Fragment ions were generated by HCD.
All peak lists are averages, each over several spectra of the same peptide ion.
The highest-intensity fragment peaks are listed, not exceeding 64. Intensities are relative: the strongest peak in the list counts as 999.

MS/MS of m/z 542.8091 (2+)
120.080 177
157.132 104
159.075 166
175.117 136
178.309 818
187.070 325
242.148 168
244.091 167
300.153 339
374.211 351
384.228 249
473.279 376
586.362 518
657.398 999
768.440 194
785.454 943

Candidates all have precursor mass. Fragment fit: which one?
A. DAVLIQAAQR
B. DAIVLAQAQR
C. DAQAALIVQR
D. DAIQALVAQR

D, sequence DAIQALVAQR. Matched b and y ions stand at 3 for A, 5 for B, 2 for C and 8 for D.

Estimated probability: 0.99
Fragment matches:
- a2, 159.075
- y1, 175.117
- b2, 187.070
- internal IQ, 242.148
- b3, 300.153
- y3, 374.211
- y4, 473.279
- y5, 586.362
- y6, 657.398
- y7, 785.454